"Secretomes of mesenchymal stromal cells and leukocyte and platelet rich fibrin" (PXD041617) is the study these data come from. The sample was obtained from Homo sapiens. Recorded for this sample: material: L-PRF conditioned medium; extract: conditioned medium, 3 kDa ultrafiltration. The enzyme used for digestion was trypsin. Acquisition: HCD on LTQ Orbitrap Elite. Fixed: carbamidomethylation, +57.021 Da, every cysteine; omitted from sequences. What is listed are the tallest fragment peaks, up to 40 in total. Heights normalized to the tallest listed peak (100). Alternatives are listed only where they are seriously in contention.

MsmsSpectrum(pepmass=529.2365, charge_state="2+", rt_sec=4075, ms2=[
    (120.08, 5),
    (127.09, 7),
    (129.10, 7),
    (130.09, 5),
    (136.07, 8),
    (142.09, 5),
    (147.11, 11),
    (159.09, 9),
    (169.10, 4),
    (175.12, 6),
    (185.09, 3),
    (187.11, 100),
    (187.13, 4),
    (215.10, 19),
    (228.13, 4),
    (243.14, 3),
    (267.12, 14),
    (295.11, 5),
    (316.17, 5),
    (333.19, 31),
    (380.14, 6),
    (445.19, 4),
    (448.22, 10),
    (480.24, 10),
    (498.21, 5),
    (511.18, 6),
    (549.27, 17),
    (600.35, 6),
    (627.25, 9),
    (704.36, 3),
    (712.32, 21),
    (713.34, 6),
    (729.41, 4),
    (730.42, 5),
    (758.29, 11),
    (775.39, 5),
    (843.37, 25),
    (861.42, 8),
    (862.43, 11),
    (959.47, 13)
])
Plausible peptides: {"DVMYTDWK": "99%"}
Elemental formula: C48H68N10O15S; Precursor mass error: -0.2 ppm; Cleavage: one end was not made by the enzyme
Annotated peaks: {"147.11": "y1", "333.19": "y2", "448.22": "y3", "549.27": "y4", "712.32": "y5", "843.37": "y6", "215.10": "b2", "129.10": "y1-H2O", "130.09": "y1-NH3", "316.17": "y2-NH3", "187.11": "a2", "267.12": "MY-CO internal", "295.11": "MY internal", "380.14": "YTD internal", "511.18": "MYTD internal", "136.07": "imm Y", "159.09": "imm W"}